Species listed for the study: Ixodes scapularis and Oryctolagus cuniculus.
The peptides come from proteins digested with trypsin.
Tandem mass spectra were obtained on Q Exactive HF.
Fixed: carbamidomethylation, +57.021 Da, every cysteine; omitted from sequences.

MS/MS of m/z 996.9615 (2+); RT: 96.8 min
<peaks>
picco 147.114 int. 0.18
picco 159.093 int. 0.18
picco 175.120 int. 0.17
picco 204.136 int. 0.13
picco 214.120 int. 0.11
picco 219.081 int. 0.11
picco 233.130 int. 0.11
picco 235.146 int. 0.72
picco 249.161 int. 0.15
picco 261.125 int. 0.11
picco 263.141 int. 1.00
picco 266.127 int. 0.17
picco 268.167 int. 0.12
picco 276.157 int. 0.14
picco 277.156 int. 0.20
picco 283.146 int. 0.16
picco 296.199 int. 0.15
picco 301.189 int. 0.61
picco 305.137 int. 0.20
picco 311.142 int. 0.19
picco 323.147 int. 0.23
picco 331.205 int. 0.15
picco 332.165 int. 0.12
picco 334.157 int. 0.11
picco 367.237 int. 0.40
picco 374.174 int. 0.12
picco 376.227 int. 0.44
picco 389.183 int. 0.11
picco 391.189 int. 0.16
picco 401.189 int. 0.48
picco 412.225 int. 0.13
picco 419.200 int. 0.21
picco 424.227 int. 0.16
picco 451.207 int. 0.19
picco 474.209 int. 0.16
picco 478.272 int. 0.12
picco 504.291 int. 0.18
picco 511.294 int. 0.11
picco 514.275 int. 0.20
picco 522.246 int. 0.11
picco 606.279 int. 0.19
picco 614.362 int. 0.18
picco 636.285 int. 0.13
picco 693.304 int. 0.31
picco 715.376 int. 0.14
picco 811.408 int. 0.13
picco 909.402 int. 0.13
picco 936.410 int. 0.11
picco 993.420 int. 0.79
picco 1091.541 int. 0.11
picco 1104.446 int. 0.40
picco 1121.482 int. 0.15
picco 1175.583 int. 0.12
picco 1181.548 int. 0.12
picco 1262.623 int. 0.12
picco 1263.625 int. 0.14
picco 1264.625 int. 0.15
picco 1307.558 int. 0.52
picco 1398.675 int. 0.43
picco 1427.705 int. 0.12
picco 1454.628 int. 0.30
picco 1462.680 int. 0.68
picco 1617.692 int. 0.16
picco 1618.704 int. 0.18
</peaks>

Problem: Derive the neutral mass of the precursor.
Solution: 1991.908 Da, found by subtracting 1.00728 from the m/z and multiplying the difference by 2.

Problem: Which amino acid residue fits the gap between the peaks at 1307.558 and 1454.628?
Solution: Gap of 147.070 observed, consistent with residue mass 147.068 for phenylalanine (F).

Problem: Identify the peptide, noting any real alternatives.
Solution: YVIYFWQGNESSQDEK (99%)

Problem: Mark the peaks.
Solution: 147.114 = y1, 159.093 = imm(W), 235.146 = a2, 263.141 = b2, 276.157 = y2, 376.227 = b3, 391.189 = y3, 424.227 = int(IYF), 606.279 = y5, 693.304 = y6, 993.420 = y9, 1104.446 = y10-NH3, 1121.482 = y10, 1307.558 = y11, 1454.628 = y12, 1617.692 = y13, 1618.704 = y13 13C

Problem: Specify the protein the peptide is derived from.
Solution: Putative actin regulatory protein supervillin gelsolin/villin family (A0A4D5RIY5, Ixodes scapularis), residues 488 to 503; number of other genes with the same peptide: 1.